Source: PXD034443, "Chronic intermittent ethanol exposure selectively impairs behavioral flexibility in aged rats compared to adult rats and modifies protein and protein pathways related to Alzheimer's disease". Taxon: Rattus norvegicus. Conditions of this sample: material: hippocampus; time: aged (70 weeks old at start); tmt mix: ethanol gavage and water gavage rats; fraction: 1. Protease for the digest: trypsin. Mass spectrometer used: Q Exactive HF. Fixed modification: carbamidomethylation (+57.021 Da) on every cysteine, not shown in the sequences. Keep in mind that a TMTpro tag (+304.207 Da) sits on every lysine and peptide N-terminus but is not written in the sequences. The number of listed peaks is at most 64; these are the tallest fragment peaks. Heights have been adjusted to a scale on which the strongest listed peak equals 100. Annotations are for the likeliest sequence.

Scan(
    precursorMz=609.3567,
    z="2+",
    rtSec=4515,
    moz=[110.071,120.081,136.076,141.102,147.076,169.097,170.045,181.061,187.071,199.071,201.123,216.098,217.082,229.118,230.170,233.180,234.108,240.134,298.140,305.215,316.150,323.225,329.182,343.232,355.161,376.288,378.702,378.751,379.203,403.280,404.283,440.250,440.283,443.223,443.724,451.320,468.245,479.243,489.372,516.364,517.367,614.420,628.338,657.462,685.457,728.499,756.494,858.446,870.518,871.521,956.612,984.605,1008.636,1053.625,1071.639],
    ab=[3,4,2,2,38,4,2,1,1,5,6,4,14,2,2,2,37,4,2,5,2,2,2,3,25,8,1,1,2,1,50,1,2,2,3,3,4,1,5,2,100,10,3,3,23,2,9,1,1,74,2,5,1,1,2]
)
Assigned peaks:
141.102	internal-PA-CO
147.076	y(1)
169.097	internal-PA
187.071	internal-AD
201.123	internal-LS
216.098	y(2)-H2O
217.082	y(2)-NH3
229.118	internal-DL
234.108	y(2)
240.134	internal-PAA
298.140	internal-DLS-H2O
305.215	intact tag
316.150	internal-DLS
329.182	y(3)-H2O
355.161	internal-PAAD
376.288	a(1)
404.283	b(1)
468.245	internal-PAADL
489.372	a(2)
517.367	b(2)
614.420	b(3)
657.462	a(4)
685.457	b(4)
728.499	a(5)
756.494	b(5)
871.521	b(6)
956.612	a(7)
984.605	b(7)
1053.625	b(8)-H2O
1071.639	b(8)
Proposed peptides:
  VIPAADLSQ (confident, 99%)
Mods: only the fixed ones | Formula: C48[13C]7H93N11[15N]2O17 | Matched intensity: 89% | Bond coverage: 8 of 8 | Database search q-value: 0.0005 | Organism: Rattus norvegicus | Neutral mass: 1216.699 Da